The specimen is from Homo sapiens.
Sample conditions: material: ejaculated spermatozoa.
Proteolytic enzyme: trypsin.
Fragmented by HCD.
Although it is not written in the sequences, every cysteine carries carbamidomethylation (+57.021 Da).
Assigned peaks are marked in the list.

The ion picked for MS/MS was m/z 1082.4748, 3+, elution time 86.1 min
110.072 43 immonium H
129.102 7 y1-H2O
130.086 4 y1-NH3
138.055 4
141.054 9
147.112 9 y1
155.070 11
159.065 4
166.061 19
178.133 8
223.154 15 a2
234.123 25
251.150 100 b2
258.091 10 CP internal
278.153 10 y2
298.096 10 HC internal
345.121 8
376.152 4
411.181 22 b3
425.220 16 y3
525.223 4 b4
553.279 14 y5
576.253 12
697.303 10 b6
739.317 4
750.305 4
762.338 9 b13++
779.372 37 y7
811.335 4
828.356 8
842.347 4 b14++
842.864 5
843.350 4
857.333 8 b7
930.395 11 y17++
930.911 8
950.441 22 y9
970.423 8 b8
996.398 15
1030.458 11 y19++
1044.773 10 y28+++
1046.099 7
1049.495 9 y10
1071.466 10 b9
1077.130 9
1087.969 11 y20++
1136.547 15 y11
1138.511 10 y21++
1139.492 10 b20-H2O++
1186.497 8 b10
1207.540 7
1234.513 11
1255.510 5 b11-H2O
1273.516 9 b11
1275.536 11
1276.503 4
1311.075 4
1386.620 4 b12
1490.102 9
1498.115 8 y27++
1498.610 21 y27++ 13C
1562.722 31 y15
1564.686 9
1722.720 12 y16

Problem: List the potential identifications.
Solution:
1) LHCNTACLTN[Deamidated]SIHCPEEASVGNPEGAFMK 99%